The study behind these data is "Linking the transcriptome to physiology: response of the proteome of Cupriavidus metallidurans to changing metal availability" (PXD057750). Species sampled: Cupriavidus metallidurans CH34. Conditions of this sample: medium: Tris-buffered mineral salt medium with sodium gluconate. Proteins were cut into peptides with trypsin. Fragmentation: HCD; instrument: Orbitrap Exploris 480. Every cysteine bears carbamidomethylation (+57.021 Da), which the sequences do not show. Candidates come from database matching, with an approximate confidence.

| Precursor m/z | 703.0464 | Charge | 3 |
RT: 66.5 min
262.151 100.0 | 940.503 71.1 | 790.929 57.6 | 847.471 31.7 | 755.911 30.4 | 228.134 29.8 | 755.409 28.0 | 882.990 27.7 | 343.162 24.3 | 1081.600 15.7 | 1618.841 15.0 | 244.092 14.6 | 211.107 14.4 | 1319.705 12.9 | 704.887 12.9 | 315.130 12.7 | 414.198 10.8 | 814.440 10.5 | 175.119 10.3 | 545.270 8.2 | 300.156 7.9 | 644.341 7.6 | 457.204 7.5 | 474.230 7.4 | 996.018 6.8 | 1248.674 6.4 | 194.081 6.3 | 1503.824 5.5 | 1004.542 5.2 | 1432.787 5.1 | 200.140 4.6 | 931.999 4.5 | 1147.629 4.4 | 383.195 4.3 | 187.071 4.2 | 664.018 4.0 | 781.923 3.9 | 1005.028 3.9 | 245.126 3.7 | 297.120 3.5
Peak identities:
175.119 → y1 +R
262.151 → y2 +S
474.230 → y4 +PD
545.270 → y5 +A
644.341 → y6 +V
814.440 → y8 +GI
1081.600 → y11 +PAV
704.887 → y14++ +GNR
755.409 → y15++ +T
790.929 → y16++ +A
847.471 → y17++ +L
882.990 → y18++ +A
940.503 → y19++ +D
1004.542 → y20++ +Q
228.134 → b2 +VQ
343.162 → b3 +D
414.198 → b4 +A
245.126 → y2-NH3
457.204 → y4-NH3
996.018 → y20-NH3++
211.107 → b2-NH3
200.140 → a2
187.071 → int DA
244.092 → int QD
300.156 → int DAL
315.130 → int QDA
383.195 → int VAPD
755.911 → y15++ isotope
Candidates: {"VQDALATGNRPAVGIVAPDSR": "99%"}
Elemental formula: C89H151N29O30
Error: -0.4 ppm
Intensity explained: 88%
Backbone bonds with an ion: 14 of 20
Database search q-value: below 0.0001
Measured neutral mass: 2106.117 Da
Residues whose order the peaks leave open: G8-R10, P11-V13, G14-I15, P18-D19